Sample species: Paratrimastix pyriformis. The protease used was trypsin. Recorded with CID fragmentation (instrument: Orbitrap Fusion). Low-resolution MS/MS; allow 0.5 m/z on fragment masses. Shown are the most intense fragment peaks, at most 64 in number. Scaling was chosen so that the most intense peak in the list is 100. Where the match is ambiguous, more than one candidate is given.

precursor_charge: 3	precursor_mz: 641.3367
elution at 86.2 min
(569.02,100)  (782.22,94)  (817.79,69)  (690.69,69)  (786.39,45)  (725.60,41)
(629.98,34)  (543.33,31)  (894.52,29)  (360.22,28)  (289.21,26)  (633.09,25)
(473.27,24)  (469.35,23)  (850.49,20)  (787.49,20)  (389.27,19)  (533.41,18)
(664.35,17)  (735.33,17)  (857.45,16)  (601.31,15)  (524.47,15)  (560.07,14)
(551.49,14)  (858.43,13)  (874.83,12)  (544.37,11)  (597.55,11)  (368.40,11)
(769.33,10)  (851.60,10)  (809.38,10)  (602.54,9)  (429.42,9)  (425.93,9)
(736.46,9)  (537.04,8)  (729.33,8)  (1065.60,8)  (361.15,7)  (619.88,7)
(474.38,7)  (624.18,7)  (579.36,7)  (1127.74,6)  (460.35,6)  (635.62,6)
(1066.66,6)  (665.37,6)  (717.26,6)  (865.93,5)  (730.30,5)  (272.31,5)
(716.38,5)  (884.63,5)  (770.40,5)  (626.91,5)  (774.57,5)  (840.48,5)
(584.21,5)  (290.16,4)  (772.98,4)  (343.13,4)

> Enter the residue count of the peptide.
It contains 16 residues.

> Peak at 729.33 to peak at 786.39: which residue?
The residue matching the gap of 57.06 is glycine (G), residue mass 57.02.

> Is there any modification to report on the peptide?
Yes, it is modified: a TMT 6/10/11-plex tag on the N-terminus.

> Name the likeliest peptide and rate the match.
[TMT6plex]-SSFLADSQAGQQLANR (near certain)

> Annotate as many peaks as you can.
289.21 = y2 or a1, 343.13 = y3-NH3, 360.22 = y3, 361.15 = y3 isotope, 368.40 = b5++, 425.93 = b6++, 429.42 = y8++, 469.35 = b7++, 473.27 = y4, 474.38 = y4 isotope, 524.47 = b8-H2O++, 533.41 = b8++, 537.04 = y10++, 569.02 = b9++, 584.21 = y5-NH3, 597.55 = b10++, 601.31 = y5, 629.98 = y12++, 664.35 = b4, 665.37 = b4 isotope, 716.38 = b12-H2O++, 725.60 = b12++, 729.33 = y6, 735.33 = b5, 736.46 = b5 isotope, 769.33 = y7-NH3, 770.40 = y7-NH3 isotope, 772.98 = b13-H2O++, 782.22 = b13++, 786.39 = y7, 787.49 = y7 isotope, 817.79 = b14++, 850.49 = b6, 851.60 = b6 isotope, 857.45 = y8, 874.83 = b15++, 1065.60 = b8, 1066.66 = b8 isotope